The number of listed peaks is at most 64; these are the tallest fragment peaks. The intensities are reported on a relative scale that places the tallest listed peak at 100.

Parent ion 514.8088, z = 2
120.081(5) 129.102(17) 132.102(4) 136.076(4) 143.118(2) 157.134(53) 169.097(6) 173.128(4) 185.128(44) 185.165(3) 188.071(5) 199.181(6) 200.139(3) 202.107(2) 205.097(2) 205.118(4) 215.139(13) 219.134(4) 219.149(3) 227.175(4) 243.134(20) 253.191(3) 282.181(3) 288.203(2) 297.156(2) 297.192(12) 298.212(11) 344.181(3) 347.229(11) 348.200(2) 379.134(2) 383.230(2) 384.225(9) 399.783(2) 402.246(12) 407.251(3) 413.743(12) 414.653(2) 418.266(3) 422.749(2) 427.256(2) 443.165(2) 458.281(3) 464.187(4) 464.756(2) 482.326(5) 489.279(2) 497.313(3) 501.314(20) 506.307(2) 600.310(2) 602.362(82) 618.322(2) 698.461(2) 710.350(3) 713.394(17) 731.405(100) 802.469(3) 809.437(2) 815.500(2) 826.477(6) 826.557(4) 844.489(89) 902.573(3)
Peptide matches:
- ALLETVNRL, 99%
PTMs: none; Precursor error: +0.4 ppm; Matched intensity: 75%; Cleavages seen: 7 of 8; Species: Homo sapiens; Order not fixed by the main ion series: A1-L2
Identified fragments: 731.405 y(6) | 844.489 y(7) | 602.362 y(5) | 157.134 a(2) | 185.128 b(2) | 243.134 int. LE | 501.314 y(4) | 713.394 y(6)-H2O | 215.139 int. LE-CO | 413.743 y(7)-H2O²⁺ | 402.246 y(3) | 298.212 b(3) | 826.477 y(7)-H2O | 199.181 int. LL-CO | 227.175 int. LL | 132.102 y(1) | 344.181 int. LET | 288.203 y(2) | 422.749 y(7)²⁺ | 427.256 b(4)

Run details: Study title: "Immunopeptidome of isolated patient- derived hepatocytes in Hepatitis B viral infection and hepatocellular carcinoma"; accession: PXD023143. Derived from Homo sapiens. Experimental condition: extract: HLA-I bound peptides (immunoprecipitation). The peptides were analyzed without enzymatic digestion. Fragment spectra were generated by HCD and measured on Orbitrap Fusion Lumos.